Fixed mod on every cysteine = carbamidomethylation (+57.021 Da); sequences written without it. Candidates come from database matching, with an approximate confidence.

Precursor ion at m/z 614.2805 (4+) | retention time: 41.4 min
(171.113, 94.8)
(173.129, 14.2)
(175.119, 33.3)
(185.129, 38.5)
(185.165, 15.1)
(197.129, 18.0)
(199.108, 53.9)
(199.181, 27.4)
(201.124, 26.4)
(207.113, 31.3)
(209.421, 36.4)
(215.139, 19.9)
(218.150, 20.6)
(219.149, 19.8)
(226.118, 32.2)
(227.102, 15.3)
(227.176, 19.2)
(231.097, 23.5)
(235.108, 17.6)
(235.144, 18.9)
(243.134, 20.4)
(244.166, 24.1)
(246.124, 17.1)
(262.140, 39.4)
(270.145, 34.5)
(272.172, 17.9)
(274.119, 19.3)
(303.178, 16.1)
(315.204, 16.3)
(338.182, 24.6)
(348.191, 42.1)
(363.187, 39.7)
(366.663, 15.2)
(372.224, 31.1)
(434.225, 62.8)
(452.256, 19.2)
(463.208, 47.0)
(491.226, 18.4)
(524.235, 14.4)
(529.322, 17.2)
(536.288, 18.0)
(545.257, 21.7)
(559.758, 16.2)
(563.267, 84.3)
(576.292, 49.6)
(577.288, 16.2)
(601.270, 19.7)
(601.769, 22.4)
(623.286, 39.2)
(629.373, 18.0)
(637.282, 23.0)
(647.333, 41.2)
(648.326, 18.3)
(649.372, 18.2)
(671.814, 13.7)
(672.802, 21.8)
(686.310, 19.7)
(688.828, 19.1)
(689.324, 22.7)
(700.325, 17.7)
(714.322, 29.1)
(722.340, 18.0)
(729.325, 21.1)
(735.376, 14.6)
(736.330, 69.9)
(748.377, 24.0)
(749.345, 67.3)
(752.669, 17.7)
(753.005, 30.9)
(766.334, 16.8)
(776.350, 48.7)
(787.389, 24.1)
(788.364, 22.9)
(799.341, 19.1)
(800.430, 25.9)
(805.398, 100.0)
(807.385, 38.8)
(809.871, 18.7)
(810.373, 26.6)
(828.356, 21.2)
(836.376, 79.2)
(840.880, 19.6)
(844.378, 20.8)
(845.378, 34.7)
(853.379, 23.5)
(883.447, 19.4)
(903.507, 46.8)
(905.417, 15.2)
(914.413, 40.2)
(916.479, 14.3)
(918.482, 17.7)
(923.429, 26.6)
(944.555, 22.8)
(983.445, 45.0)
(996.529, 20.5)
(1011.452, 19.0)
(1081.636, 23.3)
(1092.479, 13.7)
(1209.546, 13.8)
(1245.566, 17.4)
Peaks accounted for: 262.14: y2 +DK, 363.19: y3 +T, 434.23: y4 +A, 563.27: y5 +E, 749.35: y6 +W, 836.38: y7 +S, 983.45: y8 +F, 1209.55: y10 +PE, 840.88: y14++, 914.41: y15++ +F, 1011.45: y17++ +GH, 752.67: y19+++ +AY, 776.35: y20+++ +A, 199.11: b2 +[Delta:H(2)C(2)]-TA, 270.15: b3 +A, 1245.57: b11, 623.29: b11++, 671.81: b12++ +P, 736.33: b13++ +E, 491.23: b13+++, 809.87: b14++ +F, 853.38: b15++ +S, 545.26: y5-H2O, 366.66: y6-NH3++, 905.42: y15-H2O++, 844.38: b15-H2O++, 171.11: a2, 753.01: y19+++ iso1, 810.37: b14++ iso1
Interpretation: [Delta:H(2)C(2)]-TAAYGHFGREEPEFSWEATDK
Certainty: medium
Measured neutral mass: 2453.093 Da

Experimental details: The material is from Cupriavidus necator H16. Sample conditions: strain: H16 (DSM 428); genome: GCA_000009285.2; material: whole cells; setting: chemostat steady state; medium: minimal medium, ammonium limitation (fructose carbon source); dilution rate: 0.20 per hour. Protein digestion was performed with trypsin. Instrument and fragmentation method: Q Exactive HF, HCD.